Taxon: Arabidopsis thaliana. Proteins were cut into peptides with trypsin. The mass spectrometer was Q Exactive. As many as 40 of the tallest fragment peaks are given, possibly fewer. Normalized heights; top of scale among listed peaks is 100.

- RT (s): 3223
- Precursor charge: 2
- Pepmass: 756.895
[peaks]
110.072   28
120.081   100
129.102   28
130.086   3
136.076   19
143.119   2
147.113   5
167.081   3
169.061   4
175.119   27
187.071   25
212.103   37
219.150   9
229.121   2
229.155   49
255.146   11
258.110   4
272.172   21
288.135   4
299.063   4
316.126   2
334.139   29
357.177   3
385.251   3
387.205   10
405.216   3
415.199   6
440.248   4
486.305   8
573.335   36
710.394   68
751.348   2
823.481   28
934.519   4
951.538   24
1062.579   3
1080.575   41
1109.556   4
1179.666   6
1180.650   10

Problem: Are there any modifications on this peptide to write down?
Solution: The answer is no.

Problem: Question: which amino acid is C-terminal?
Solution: Arginine [R].

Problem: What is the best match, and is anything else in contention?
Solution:
- EGFVEQIHSTLPR - 99%

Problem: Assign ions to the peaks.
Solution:
- imm. F, 120.081
- y6, 710.394
- y9, 1080.575
- y5, 573.335
- b3, 334.139
- imm. H, 110.072
- y7, 823.481
- y1, 175.119
- b2, 187.071
- y8, 951.538
- y2, 272.172
- y2-17, 255.146
- y4, 486.305
- b4-18, 415.199
- b2-18, 169.061
- int EQ, 258.110
- y8-17, 934.519
- int VEQ, 357.177
- y3, 385.251
- y9-18, 1062.579
- b3-18, 316.126

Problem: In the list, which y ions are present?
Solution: y1, y2, y3, y4, y5, y6, y7, y8 and y9.

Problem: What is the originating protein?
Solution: Protein SHOOT GRAVITROPISM 6 (SGR6, F4IP13), residues 1533 to 1545; the same sequence is also encoded elsewhere (other genes: 2).

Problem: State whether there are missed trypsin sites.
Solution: No missed cleavages.

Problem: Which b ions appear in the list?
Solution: b2 and b3.